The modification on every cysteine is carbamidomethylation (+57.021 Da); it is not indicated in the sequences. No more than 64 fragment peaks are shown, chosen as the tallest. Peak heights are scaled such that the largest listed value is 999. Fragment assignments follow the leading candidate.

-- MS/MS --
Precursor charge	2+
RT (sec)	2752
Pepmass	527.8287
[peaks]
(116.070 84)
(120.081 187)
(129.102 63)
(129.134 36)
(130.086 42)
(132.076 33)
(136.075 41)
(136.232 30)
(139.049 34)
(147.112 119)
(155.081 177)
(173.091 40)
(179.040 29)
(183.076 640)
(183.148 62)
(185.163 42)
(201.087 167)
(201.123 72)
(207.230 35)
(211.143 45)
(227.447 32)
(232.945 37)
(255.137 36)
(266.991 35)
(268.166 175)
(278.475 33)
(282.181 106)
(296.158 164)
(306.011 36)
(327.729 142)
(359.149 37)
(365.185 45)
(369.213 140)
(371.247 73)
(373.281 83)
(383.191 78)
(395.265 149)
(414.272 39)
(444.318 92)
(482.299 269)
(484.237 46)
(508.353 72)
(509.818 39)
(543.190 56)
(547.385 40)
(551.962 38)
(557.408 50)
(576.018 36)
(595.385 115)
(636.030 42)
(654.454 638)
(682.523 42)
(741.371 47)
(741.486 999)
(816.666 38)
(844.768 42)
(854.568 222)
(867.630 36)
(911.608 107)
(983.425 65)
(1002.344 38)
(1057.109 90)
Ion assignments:
mz,ion
147.112,y_1 +K
373.281,y_3 +LI
444.318,y_4 +A
557.408,y_5 +L
654.454,y_6 +P
327.729,y_6 2+
741.486,y_7 +S
371.247,y_7 2+
854.568,y_8 +I
201.087,b_2 +(+42.01)-TG
129.102,y_1-H2O
130.086,y_1-NH3
183.076,b_2-H2O
296.158,b_3-H2O
383.191,b_4-H2O
116.070,a_1
173.091,a_2
183.148,PL-CO internal
201.123,IS internal
211.143,PL internal
282.181,PLA internal
369.213,SPLA internal
395.265,PLAL internal
Best match: (+42.01)-TGISPLALIK (99%)
Molecular formula: C49H87N11O14
Mass error: -0.5 ppm
Explained intensity: 64%
Cleavages seen: 7 of 9
Neutral mass: 1053.643 Da
Order not fixed by the main ion series: T1-G2

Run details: The analysed material came from Homo sapiens. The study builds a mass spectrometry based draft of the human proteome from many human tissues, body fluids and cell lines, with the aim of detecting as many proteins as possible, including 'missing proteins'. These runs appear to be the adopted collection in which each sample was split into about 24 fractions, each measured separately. The enzyme used for digestion was trypsin. Fragmentation was done with HCD.